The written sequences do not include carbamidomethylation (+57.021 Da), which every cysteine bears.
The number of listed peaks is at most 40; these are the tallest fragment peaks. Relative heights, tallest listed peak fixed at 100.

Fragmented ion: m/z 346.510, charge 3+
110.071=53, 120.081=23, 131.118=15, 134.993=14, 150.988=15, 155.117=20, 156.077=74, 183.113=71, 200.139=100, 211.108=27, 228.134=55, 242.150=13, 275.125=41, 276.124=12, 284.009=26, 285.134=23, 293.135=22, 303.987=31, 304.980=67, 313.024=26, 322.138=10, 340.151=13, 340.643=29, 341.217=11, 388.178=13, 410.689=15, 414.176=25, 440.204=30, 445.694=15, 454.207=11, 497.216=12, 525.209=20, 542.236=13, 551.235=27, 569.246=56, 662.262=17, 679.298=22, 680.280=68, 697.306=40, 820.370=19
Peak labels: 156.077 y1 +H, 293.135 y2 +H, 440.204 y3 +F, 569.246 y4 +E, 697.306 y5 +Q, 228.134 b2 +LN, 341.217 b3 +L, 275.125 y2-H2O, 551.235 y4-H2O, 276.124 y4-H2O++, 679.298 y5-H2O, 680.280 y5-NH3, 340.151 y5-H2O++, 340.643 y5-NH3++, 454.207 y7-NH3++, 211.108 b2-NH3, 200.139 a2, 242.150 internal LQ, 285.134 internal FH, 414.176 internal EFH, 542.236 internal QEFH, 110.071 Imm-H, 120.081 Imm-F
Match: LNLQEFHH
P(correct): 99%
Modified residues: none
Chemical formula: C47H68N14O13
Share of listed intensity explained: 66%
Bonds covered: 6 of 7
Protein's organism: Homo sapiens
Residues whose order the peaks leave open: L1-N2

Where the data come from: Organism(s): Homo sapiens. Fragmentation was carried out by HCD.